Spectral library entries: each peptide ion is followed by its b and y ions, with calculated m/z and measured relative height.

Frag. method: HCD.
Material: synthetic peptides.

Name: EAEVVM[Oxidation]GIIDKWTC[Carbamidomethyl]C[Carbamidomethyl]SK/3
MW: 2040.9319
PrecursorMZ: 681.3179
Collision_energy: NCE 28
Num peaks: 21
147.1128 16 y1
201.0870 13 b2
330.1296 16 b3
394.1755 6 y3
485.2177 5 y7++
542.7311 8 y8++
554.2061 10 y4
599.2732 15 y9++
655.2538 10 y5
655.8152 4 y10++
684.3259 58 y11++
757.8436 92 y12++
807.3779 100 y13++
841.3331 15 y6
856.9120 37 y14++
921.4333 28 y15++
956.9519 5 y16++
969.4281 8 y7
1084.4551 12 y8
1197.5391 15 y9
1367.6447 6 y11

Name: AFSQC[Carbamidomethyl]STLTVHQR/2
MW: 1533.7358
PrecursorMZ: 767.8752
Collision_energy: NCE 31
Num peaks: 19
175.1190 21 y1
219.1128 39 b2
303.1775 32 y2
306.1448 7 b3
434.2034 6 b4
440.2365 65 y3
539.3049 35 y4
551.2771 17 y9++
615.3064 10 y10++
640.3525 71 y5
658.8224 23 y11++
732.3566 8 y12++
753.4366 38 y6
854.4843 43 y7
941.5163 100 y8
1101.5470 100 y9
1229.6056 17 y10
1232.5729 7 b11
1316.6376 36 y11

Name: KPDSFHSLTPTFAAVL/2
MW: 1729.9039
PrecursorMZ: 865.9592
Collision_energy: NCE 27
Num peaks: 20
226.1550 2 b2
231.1703 6 y2
341.1819 1 b3
507.2562 4 b9++
575.2824 2 b5
606.3064 9 b11++
679.8406 20 b12++
712.3413 3 b6
715.3591 77 b13++
718.4134 4 y7
750.8777 100 b14++
799.3734 2 b7
800.4119 27 b15++
819.4611 1 y8
912.4574 6 b8
1013.5051 15 b9
1211.6055 2 b11
1358.6740 2 b12
1429.7111 2 b13
1500.7482 5 b14

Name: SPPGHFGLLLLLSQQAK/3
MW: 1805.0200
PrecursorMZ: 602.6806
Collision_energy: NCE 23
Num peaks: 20
147.1128 6 y1
185.0921 34 b2
337.6952 4 y6++
394.2372 11 y7++
397.2032 4 b8++
453.7452 16 b9++
474.2671 11 y4
510.2873 47 b10++
561.2991 44 y5
566.8293 44 b11++
623.3713 20 b12++
666.8873 4 b13++
674.3832 50 y6
787.4672 26 y7
793.3992 6 b8
811.4749 100 y15++
830.4645 4 b16++
900.5513 11 y8
906.4832 17 b9
1019.5673 14 b10

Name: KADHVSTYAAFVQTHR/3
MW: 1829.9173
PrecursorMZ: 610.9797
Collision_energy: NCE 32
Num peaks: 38
175.1190 36 y1
200.1394 2 b2
207.1164 2 y3++
271.1457 5 y4++
312.1779 14 y2
315.1663 5 b3
319.6665 5 b6++
320.6799 14 y5++
370.1903 7 b7++
394.2141 24 y6++
413.2256 38 y3
429.7327 12 y7++
451.7220 21 b8++
452.2252 17 b4
465.2512 7 y8++
487.2405 55 b9++
522.7591 40 b10++
541.2841 100 y4
546.7829 2 y9++
551.2936 12 b5
596.2933 14 b11++
597.3067 2 y10++
638.3256 7 b6
640.3525 88 y5
640.8228 2 y11++
690.3569 2 y12++
739.3734 17 b7
758.8864 5 y13++
787.4210 69 y6
858.4581 55 y7
902.4366 12 b8
929.4952 31 y8
973.4738 17 b9
1044.5109 33 b10
1092.5585 7 y9
1191.5793 12 b11
1193.6062 5 y10
1280.6382 5 y11

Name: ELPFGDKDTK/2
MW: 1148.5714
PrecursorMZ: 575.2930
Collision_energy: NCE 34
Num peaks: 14
147.1128 17 y1
243.1339 16 b2
248.1605 81 y2
340.1867 1 b3
363.1874 11 y3
405.7032 7 y7++
454.2296 100 y8++
491.2824 24 y4
510.7717 3 y9++
606.3093 7 y5
663.3308 67 y6
810.3992 68 y7
902.4254 3 b8
907.4520 76 y8

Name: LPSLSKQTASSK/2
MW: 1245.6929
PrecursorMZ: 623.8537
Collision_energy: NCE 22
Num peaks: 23
147.1128 7 y1
211.1441 10 b2
234.1448 5 y2
298.1761 5 b3
321.1768 5 y3
392.2140 2 y4
411.2602 5 b4
493.2617 2 y5
498.2922 3 b5
518.7853 28 y10++
567.3117 100 y11++
621.3203 7 y6
626.3872 5 b6
749.4152 7 y7
754.4457 3 b7
836.4472 15 y8
855.4935 2 b8
926.5306 3 b9
949.5313 5 y9
1013.5626 3 b10
1036.5634 20 y10
1100.5946 5 b11
1133.6161 2 y11